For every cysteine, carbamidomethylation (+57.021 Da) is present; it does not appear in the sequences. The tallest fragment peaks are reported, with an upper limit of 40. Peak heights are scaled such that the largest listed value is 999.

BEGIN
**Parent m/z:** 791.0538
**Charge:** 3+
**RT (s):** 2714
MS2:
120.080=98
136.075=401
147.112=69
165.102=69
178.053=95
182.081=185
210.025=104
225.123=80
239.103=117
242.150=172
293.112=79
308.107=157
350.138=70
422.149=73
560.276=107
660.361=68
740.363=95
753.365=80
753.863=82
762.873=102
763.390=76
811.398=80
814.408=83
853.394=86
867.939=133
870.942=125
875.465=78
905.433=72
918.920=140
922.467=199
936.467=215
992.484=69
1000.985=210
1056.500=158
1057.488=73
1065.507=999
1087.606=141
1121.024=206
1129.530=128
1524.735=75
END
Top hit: LQEEMLQR(+10)EEAENTLQSFR(+10) - highly likely
Mods: a heavy SILAC label on R8 and a heavy SILAC label on R19 | Molecular formula: C86[13C]12H159N21[15N]8O36S | Theoretical neutral mass: 2370.1389 Da | Mass error: +0.3 ppm | Matched intensity: 49% | Bonds covered: 8 of 18 | Protein match: Vimentin (VIM, P08670) | Organism: Homo sapiens
Peak annotations:
* 120.080 = imm(F)
* 225.123 = b2-17
* 242.150 = b2
* 660.361 = y5
* 753.365 = y18^3
* 814.408 = y13^2
* 870.942 = y14^2
* 875.465 = y7
* 936.467 = y15^2
* 992.484 = y16-17^2
* 1000.985 = y16^2
* 1056.500 = y17-18^2
* 1065.507 = y17^2
* 1121.024 = y18-17^2
* 1129.530 = y18^2

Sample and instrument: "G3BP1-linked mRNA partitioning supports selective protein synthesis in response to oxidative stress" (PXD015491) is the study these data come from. Biological source: Homo sapiens. Sample conditions: strain: PC-3; material: cells; extract: streptavidin pull-down of APEX-biotinylated proteins; silac mix: light empty-vector APEX control and heavy APEX-G3BP1. Proteins were cut into peptides with trypsin. Setup: Orbitrap Fusion Lumos, HCD.